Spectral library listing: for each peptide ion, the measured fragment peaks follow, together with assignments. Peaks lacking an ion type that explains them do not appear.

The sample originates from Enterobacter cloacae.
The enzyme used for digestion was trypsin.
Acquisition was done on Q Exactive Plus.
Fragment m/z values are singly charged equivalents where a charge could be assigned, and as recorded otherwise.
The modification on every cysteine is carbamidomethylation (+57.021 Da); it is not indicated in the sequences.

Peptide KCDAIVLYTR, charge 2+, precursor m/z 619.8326
1. pic 86.097 / 36 <Imm-L/I>
2. pic 101.108 / 10 <a1>
3. pic 133.043 / 5 <Imm-C(cam)>
4. pic 136.076 / 19 <Imm-Y>
5. pic 158.093 / 5 <y1-NH3>
6. pic 175.120 / 34 <y1>
7. pic 271.123 / 4 <b2-H2O>
8. pic 272.107 / 7 <b2-NH3>
9. pic 289.134 / 9 <b2>
10. pic 347.103 / 8 <internal-CDA>
11. pic 404.160 / 4 <b3>
12. pic 439.231 / 8 <y3>
13. pic 460.186 / 2 <internal-CDAI>
14. pic 552.314 / 13 <y4>
15. pic 588.282 / 3 <b5>
16. pic 651.384 / 27 <y5>
17. pic 747.438 / 3 <y6-NH3>
18. pic 764.469 / 22 <y6>
19. pic 835.505 / 34 <y7>
20. pic 950.534 / 62 <y8>
21. pic 1110.563 / 94 <y9>
22. pic 1238.658 / 100 <precursor>
Match confidence: near certain, 99%

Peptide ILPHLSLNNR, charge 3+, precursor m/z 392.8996
1. pic 86.097 / 100 <Imm-L/I>
2. pic 110.072 / 16 <Imm-H>
3. pic 175.119 / 6 <y1>
4. pic 183.114 / 1 <internal-LS-H2O>
5. pic 199.181 / 31 <a2>
6. pic 201.123 / 2 <internal-LS>
7. pic 207.125 / 7 <internal-PH-CO>
8. pic 223.156 / 6 <internal-HL-CO>
9. pic 227.176 / 5 <b2>
10. pic 235.120 / 36 <internal-PH>
11. pic 251.151 / 8 <internal-HL>
12. pic 348.204 / 4 <internal-LPH>
13. pic 386.179 / 2 <y3-NH3>
14. pic 403.204 / 4 <y3>
15. pic 516.290 / 5 <y4>
16. pic 603.322 / 41 <y5>
17. pic 699.384 / 3 <y6-NH3>
18. pic 716.406 / 58 <y6>
19. pic 835.452 / 5 <y7-H2O>
20. pic 853.466 / 55 <y7>
21. pic 932.510 / 3 <y8-H2O>
22. pic 950.520 / 22 <y8>
Match confidence: near certain, 99%

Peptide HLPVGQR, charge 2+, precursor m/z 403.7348
1. pic 70.066 / 5 <Imm-P>
2. pic 72.082 / 8 <Imm-V>
3. pic 84.045 / 2 <Imm-Q-NH3>
4. pic 86.097 / 18 <Imm-L/I>
5. pic 101.072 / 2 <Imm-Q>
6. pic 110.072 / 35 <Imm-H>
7. pic 112.087 / 1 <Imm-R-NH3>
8. pic 158.093 / 3 <y1-NH3>
9. pic 175.119 / 20 <y1>
10. pic 186.088 / 1 <internal-GQ>
11. pic 223.156 / 59 <a2>
12. pic 251.151 / 51 <b2>
13. pic 278.664 / 3 <y5++>
14. pic 343.175 / 1 <y3-NH3>
15. pic 382.209 / 1 <internal-PVGQ>
16. pic 459.270 / 1 <y4>
17. pic 539.295 / 6 <y5-NH3>
18. pic 556.322 / 100 <y5>
19. pic 669.406 / 8 <y6>
Match confidence: very likely, 95%

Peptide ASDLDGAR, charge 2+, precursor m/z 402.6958
1. pic 60.045 / 17 <Imm-S>
2. pic 86.097 / 27 <Imm-L/I>
3. pic 88.040 / 2 <Imm-D>
4. pic 112.087 / 2 <Imm-R-NH3>
5. pic 131.082 / 84 <a2>
6. pic 141.066 / 16 <b2-H2O>
7. pic 158.093 / 8 <y1-NH3>
8. pic 159.077 / 60 <b2>
9. pic 175.072 / 6 <internal-SD-CO>
10. pic 175.119 / 25 <y1>
11. pic 201.124 / 20 <internal-DL-CO>
12. pic 203.067 / 12 <internal-SD>
13. pic 229.119 / 3 <internal-DL>
14. pic 256.093 / 31 <b3-H2O>
15. pic 274.104 / 27 <b3>
16. pic 286.152 / 7 <y3-NH3>
17. pic 303.178 / 95 <y3>
18. pic 344.145 / 2 <internal-DLD>
19. pic 418.205 / 77 <y4>
20. pic 531.290 / 70 <y5>
21. pic 628.301 / 3 <y6-H2O>
22. pic 646.317 / 100 <y6>
23. pic 715.336 / 6 <y7-H2O>
24. pic 733.349 / 37 <y7>
Match confidence: near certain, 99%